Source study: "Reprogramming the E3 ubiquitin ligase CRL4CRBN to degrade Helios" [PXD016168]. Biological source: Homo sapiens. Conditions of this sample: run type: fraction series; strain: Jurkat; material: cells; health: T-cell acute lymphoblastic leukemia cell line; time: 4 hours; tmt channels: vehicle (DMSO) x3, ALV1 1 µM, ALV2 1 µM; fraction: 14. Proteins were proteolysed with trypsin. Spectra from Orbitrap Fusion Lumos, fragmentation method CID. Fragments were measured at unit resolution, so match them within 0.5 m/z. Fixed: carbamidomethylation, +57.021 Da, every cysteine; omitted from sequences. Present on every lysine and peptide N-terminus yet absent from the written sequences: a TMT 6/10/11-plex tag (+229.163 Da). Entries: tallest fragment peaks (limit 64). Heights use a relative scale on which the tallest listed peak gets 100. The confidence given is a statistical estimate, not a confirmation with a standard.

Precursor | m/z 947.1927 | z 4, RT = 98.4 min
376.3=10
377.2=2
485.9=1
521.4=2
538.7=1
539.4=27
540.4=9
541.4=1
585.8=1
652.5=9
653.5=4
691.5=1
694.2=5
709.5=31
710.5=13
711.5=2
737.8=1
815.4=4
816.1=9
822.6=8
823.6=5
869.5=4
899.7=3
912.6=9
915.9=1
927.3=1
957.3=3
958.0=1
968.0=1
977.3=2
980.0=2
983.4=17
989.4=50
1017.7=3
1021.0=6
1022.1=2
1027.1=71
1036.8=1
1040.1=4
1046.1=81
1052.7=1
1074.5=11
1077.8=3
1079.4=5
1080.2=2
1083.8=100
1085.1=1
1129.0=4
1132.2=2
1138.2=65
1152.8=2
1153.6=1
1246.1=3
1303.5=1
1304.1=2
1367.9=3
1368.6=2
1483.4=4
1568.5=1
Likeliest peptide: SSTHGEAAAETDSRPADEDM[+15.9949]WDETELGLYK (prob. 98%)
Modified residues: oxidation on M20 | Intensity explained: 20% | Species: Homo sapiens | Measured neutral mass: 3784.742 Da | Order taken from the database: S1-D12, S13-M20, W21-E23, T24-E25, Y29-K30
Peak assignments: 539.4 = y2, 652.5 = y3, 709.5 = y4, 822.6 = y5, 694.2 = b12²⁺, 1152.8 = b20²⁺, 1367.9 = b23²⁺, 376.3 = y1 or a2, 540.4 = y2 13C, 653.5 = y3 13C, 710.5 = y4 13C, 823.6 = y5 13C